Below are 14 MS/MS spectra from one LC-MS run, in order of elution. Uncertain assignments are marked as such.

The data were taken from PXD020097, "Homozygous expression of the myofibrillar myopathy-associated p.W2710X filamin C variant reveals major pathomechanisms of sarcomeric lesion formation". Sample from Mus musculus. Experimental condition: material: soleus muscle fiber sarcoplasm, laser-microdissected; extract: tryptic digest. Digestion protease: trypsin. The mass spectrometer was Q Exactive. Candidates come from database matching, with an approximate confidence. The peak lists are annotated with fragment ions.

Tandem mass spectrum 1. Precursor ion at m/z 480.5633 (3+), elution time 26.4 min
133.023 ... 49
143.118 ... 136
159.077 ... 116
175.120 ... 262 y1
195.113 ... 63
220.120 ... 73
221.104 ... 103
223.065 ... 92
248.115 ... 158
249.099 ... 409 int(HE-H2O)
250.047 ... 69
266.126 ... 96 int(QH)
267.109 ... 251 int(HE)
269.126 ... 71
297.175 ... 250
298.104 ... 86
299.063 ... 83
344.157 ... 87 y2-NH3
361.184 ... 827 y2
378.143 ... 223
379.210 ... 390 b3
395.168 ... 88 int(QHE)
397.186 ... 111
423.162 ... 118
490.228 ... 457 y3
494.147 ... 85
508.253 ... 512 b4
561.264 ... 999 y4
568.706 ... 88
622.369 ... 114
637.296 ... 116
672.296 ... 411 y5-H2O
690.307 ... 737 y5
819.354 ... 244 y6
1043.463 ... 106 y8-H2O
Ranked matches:
  IQHELEEAEE(+57.02)R, long shot
  LQHELEEAEE(+57.02)R, long shot

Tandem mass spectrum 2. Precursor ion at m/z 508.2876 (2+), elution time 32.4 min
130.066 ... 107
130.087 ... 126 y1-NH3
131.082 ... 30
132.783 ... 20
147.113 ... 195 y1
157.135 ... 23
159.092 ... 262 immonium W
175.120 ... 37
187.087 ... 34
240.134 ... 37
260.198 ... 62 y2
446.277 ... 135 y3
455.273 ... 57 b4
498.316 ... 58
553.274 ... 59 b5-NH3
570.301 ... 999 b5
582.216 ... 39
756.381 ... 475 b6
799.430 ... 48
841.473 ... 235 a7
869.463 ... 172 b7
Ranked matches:
  RVAQDWLK, likely

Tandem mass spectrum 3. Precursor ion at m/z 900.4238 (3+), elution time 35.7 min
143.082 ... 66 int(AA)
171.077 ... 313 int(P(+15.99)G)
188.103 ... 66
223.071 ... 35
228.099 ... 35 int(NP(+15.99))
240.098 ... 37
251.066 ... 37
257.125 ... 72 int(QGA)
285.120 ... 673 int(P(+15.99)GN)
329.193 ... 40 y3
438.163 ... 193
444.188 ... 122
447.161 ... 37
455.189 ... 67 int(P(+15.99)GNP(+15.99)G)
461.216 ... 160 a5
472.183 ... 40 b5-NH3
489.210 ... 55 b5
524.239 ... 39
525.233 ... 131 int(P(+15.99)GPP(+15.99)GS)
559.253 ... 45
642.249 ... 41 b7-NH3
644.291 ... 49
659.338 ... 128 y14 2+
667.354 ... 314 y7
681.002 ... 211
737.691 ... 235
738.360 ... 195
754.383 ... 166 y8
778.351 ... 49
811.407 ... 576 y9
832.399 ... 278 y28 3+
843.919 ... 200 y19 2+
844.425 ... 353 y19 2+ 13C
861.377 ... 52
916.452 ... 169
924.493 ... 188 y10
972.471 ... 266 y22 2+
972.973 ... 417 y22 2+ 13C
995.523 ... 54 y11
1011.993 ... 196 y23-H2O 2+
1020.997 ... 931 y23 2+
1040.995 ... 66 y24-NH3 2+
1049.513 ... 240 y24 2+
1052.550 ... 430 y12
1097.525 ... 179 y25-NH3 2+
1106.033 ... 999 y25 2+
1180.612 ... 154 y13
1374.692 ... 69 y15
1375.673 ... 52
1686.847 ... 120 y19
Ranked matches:
  GFP(+15.99)GNP(+15.99)GPP(+15.99)GSP(+15.99)GAAGHQGAIGSP(+15.99)GPAGPR, likely

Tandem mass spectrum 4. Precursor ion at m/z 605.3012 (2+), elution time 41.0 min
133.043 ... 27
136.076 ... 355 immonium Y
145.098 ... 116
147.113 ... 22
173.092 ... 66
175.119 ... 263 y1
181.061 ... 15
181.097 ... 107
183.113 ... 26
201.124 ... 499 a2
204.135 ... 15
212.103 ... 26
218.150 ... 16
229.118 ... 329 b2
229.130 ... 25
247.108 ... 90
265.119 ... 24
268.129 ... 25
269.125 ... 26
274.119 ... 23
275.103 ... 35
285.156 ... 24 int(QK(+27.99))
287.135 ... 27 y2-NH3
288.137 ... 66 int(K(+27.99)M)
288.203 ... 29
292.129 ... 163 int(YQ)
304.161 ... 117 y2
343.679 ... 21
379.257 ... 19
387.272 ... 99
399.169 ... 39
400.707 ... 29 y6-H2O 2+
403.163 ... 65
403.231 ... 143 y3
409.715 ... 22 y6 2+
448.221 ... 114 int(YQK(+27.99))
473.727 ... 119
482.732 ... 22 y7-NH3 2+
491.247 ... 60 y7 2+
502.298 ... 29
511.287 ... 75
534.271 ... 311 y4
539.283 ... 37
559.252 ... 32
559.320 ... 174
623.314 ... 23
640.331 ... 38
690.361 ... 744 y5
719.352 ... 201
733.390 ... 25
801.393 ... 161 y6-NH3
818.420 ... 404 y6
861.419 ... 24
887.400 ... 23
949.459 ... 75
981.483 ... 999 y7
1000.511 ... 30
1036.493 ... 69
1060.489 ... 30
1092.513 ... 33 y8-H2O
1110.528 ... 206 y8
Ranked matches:
  VEYQK(+27.99)MVER, very likely

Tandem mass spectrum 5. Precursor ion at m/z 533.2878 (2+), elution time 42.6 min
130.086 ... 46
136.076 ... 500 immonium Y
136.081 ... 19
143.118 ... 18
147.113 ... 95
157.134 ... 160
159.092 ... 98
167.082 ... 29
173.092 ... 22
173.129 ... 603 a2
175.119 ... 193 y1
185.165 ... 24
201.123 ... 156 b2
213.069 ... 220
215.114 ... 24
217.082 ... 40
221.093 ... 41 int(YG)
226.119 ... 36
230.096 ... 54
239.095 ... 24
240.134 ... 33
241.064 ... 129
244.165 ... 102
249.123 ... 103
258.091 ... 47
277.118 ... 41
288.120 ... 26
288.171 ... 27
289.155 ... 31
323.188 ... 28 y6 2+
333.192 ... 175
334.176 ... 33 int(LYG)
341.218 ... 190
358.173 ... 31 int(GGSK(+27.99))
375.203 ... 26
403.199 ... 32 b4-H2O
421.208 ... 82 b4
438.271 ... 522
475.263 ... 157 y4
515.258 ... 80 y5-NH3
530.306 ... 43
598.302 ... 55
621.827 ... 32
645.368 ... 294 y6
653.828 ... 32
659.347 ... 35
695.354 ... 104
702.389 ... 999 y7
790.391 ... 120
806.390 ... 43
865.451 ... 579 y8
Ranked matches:
  SLYGLGGSK(+27.99)R, very likely

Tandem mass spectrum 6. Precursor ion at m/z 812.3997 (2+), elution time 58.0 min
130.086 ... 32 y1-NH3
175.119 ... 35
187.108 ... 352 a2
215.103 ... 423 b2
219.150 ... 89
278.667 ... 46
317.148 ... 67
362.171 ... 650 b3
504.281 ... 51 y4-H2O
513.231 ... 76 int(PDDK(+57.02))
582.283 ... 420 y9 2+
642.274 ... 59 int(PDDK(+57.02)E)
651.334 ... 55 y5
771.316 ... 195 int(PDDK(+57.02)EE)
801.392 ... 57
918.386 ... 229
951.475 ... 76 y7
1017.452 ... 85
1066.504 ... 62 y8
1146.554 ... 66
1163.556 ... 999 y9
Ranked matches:
  DVFVPDDK(+57.02)EEFVK, toss-up
  DVFVPDD(+57.02)KEEFVK, long shot
  DVFVPDDKE(+57.02)EFVK, long shot

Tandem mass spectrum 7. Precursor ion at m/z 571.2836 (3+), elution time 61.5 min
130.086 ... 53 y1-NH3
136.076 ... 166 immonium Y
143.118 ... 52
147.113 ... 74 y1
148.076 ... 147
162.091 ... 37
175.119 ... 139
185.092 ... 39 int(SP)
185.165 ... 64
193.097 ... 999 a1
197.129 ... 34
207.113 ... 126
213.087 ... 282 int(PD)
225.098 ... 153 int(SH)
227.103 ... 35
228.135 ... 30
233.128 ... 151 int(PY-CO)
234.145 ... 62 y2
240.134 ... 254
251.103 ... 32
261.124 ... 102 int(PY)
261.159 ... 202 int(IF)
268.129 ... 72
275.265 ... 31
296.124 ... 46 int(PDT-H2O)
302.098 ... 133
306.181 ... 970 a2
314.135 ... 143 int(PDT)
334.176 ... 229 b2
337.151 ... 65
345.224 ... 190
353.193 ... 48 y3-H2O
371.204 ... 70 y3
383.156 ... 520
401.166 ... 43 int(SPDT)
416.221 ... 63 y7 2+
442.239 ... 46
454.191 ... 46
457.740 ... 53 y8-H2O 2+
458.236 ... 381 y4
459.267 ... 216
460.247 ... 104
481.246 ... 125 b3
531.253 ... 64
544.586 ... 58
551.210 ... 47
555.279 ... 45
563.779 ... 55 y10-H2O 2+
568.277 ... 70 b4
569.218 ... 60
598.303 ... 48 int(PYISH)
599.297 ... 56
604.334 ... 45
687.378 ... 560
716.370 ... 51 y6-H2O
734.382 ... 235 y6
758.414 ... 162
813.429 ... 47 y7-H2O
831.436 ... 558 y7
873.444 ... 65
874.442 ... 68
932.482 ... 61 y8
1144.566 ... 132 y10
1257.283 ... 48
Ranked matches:
  (+57.02)-YIFSPDTPYISHSK, likely

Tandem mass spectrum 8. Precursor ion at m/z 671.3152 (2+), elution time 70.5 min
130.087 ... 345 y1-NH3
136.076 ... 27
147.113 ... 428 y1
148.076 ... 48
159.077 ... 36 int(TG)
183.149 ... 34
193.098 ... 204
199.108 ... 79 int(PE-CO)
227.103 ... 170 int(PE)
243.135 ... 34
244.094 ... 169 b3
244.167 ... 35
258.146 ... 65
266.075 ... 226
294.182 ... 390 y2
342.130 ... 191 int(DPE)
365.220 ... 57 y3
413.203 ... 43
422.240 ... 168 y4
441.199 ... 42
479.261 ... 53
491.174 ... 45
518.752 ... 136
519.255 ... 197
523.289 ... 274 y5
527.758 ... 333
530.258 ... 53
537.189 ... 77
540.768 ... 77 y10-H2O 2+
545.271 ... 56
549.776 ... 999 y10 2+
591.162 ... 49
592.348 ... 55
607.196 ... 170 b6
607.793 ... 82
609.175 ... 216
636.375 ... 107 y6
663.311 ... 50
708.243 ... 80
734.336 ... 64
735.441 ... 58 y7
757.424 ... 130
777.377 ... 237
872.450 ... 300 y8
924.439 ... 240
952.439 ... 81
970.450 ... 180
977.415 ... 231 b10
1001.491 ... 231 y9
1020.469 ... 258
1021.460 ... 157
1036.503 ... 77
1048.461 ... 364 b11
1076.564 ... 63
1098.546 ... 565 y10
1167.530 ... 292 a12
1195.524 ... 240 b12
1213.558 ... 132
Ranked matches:
  GADPEDVITGAFK, carrying a sodium ion in place of a proton (+21.982 Da) at an undetermined site, very likely

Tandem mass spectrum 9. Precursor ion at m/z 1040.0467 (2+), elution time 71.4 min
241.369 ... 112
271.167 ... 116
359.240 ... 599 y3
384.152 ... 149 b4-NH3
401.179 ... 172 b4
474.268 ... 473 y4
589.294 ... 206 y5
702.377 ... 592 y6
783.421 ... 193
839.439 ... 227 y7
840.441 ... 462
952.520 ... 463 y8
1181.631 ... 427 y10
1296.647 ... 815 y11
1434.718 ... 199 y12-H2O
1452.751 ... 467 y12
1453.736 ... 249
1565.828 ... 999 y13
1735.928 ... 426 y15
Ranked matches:
  NTQGILK(+27.99)DTQLHLDDALR, very likely

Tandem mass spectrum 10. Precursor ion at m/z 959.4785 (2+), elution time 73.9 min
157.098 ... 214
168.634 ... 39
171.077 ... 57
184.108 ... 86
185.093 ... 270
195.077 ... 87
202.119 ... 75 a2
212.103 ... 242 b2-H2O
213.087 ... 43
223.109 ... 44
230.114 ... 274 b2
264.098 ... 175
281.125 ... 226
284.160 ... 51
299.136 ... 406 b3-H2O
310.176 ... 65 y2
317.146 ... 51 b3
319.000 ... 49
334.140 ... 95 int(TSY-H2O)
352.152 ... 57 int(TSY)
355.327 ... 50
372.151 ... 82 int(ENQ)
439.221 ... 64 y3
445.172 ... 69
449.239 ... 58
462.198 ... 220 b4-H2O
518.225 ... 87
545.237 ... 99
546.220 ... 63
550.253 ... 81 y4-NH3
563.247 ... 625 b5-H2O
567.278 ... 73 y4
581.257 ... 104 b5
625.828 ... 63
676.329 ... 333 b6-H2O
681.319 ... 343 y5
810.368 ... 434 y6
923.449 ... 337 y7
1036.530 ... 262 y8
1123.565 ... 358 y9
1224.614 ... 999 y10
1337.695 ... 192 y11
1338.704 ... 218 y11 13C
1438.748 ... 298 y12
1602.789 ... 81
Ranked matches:
  (+57.02)-ATSYTITSLIENQEYK, likely

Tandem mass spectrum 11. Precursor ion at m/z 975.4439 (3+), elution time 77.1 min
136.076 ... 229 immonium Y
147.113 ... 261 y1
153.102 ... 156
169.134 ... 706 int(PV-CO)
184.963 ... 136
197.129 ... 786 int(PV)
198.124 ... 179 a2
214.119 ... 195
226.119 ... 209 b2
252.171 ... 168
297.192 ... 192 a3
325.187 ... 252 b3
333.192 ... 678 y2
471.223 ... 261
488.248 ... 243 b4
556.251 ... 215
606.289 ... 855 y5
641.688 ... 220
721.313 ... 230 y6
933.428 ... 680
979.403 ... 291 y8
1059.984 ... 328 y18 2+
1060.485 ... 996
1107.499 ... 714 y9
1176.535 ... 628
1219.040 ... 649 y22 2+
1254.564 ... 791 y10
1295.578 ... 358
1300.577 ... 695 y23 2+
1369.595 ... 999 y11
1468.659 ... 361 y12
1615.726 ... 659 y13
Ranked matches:
  (+57.02)-APVYSGSSPVSGYFVDFKEEDSGEWK, likely

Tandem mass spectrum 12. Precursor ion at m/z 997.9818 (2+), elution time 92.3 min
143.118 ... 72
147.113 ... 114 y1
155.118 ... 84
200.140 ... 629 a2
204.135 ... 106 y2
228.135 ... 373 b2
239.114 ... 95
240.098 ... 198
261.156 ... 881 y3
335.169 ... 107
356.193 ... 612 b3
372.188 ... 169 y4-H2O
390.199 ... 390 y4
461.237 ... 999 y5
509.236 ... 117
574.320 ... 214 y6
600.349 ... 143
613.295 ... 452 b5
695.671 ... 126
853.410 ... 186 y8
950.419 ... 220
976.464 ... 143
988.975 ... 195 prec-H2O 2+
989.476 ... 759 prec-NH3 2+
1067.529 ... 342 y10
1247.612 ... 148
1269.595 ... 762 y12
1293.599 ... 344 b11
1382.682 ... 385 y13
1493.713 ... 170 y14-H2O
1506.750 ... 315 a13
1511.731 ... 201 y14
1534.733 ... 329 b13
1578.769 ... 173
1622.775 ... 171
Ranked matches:
  NLQQEISDLTEQIAEGGK, carrying a sodium ion in place of a proton (+21.982 Da) at an undetermined site, very likely

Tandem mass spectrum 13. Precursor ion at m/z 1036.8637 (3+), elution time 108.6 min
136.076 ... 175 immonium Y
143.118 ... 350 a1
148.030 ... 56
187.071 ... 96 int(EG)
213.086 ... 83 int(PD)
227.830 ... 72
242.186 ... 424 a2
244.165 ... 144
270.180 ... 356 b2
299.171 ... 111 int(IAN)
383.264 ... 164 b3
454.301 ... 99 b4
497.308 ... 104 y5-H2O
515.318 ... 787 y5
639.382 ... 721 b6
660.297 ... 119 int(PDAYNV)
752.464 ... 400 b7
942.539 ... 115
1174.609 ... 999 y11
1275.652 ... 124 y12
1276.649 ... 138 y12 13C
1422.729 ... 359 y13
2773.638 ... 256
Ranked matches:
  (+57.02)-LVIANALIEDEGEYVFTPDAYNVPLSAK, toss-up

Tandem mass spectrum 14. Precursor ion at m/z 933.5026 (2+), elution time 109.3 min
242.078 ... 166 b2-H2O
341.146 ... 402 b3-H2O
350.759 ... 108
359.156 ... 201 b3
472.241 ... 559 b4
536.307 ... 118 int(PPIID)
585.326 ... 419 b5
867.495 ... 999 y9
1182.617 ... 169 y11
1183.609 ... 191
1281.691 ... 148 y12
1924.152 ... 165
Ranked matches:
  (+57.02)-DSVLLVWEPPIIDGGAK, toss-up